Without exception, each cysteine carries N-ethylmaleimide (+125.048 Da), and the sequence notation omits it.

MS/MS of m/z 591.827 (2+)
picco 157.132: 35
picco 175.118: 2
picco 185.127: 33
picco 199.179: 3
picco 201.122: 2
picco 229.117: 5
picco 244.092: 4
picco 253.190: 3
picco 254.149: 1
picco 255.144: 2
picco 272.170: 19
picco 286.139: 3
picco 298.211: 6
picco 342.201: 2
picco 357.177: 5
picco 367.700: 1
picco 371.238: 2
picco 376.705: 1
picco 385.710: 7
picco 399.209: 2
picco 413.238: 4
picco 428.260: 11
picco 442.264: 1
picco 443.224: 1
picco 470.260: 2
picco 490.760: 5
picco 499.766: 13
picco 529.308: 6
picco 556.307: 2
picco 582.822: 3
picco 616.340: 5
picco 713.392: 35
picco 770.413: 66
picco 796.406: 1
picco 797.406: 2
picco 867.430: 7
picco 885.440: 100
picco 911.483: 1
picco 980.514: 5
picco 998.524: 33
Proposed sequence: ALIDGPSTGVPR
Confidence: almost certain, 99%
Monoisotopic mass: 1181.6404 Da; Intensity explained: 95%; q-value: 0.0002; Order not shown by the fragments: none
Peak assignments: 157.132 a2, 175.118 y1, 185.127 b2, 201.122 internal ID-CO, 229.117 internal ID, 254.149 internal GVP, 255.144 y2-NH3, 272.170 y2, 286.139 internal IDG, 298.211 b3, 342.201 internal LID, 371.238 y3, 376.705 y8-H2O++, 385.710 y8++, 413.238 b4, 428.260 y4, 442.264 a5, 443.224 y9++, 470.260 b5, 490.760 y10-H2O++, 499.766 y10++, 529.308 y5, 556.307 y11++, 582.822 precursor-H2O++, 616.340 y6, 713.392 y7, 770.413 y8, 867.430 y9-H2O, 885.440 y9, 911.483 b10, 980.514 y10-H2O, 998.524 y10

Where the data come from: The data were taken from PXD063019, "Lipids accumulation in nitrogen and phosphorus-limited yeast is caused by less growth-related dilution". Species in the dataset: Yarrowia lipolytica and Rhodotorula toruloides. Sample conditions: strain: IFO0880; material: cells; method: label-free data-dependent acquisition, Orbitrap Fusion Lumos. Digestion protease: trypsin. MS2 fragmentation method: HCD.